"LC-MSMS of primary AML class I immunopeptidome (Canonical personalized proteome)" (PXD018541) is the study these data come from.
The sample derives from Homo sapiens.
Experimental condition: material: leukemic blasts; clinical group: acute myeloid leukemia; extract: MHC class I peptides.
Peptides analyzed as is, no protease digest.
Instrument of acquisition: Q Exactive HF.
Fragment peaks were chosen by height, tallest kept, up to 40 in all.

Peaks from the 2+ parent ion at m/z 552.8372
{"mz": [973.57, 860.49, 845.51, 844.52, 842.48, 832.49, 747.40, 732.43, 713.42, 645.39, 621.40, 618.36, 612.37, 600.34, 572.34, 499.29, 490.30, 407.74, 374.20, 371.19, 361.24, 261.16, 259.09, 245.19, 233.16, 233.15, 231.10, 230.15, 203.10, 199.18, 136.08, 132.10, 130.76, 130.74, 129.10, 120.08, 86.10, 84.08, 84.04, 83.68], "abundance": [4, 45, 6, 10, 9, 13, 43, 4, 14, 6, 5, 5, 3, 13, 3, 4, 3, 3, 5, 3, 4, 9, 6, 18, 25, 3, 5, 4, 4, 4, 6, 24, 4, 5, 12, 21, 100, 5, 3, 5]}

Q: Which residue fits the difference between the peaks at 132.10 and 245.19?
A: They sit 113.09 apart, and that matches leucine or isoleucine (L/I) (residue mass 113.08).

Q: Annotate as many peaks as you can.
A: y1 at 132.10 | y2 at 245.19 | y7 at 844.52 | b2 at 261.16 | b4 at 490.30 | b5 at 618.36 | b6 at 747.40 | b6++ at 374.20 | b7 at 860.49 | b8 at 973.57 | b7-H2O at 842.48 | a2 at 233.16 | a7 at 832.49 | int TK at 230.15 | int QEI at 371.19 | int KQEI at 499.29 | Imm-E-H2O at 84.04 | Imm-K-NH3 at 84.08 | Imm-L/I at 86.10 | Imm-F at 120.08

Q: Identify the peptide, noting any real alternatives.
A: FLTKQEILL 0.99

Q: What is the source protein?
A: Calcium and integrin-binding protein 1 (CIB1, Q99828), residues 21 to 29.

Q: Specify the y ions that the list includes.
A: y1, y2 and y7.